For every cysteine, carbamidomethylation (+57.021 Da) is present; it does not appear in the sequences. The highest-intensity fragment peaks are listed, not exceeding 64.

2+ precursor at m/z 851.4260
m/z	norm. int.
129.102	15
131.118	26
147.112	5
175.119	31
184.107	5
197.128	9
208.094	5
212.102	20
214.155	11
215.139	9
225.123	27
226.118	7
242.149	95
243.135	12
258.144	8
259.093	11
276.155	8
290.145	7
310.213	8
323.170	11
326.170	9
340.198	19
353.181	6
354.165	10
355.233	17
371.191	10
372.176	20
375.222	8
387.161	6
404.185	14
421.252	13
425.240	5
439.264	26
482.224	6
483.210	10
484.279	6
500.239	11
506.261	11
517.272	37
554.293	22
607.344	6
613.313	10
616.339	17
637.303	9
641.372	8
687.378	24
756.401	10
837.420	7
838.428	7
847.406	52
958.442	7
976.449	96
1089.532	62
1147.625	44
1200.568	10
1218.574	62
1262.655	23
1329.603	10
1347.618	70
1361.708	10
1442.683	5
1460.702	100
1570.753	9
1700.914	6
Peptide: IQLEEIECAVLNDR 99%
Modifications: only the fixed ones | Theoretical neutral mass: 1700.8403 Da | Precursor error: -1.7 ppm | Cleavages seen: 12 of 13 | Measured neutral mass: 1700.837 Da
Ions assigned:
y1: 175.12
a2: 214.16
LE-CO internal: 215.14
b2-NH3: 225.12
b2: 242.15
LE internal: 243.14
EE internal: 259.09
y2: 290.15
QLE-H2O internal: 353.18
LEE-H2O internal: 354.17
b3: 355.23
QLE internal: 371.19
LEE internal: 372.18
y3-NH3: 387.16
y3: 404.19
b4: 484.28
y4: 517.27
b5: 613.31
y5: 616.34
y6: 687.38
y7: 847.41
y8-H2O: 958.44
y8: 976.45
y9: 1089.53
y10-H2O: 1200.57
y10: 1218.57
y11-H2O: 1329.60
y11: 1347.62
y12-H2O: 1442.68
y12: 1460.70
y13-H2O: 1570.75

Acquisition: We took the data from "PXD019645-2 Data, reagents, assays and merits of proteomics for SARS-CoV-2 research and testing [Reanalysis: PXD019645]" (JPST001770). The proteins underwent trypsin digestion. Tandem mass spectra were obtained on Orbitrap Fusion Lumos.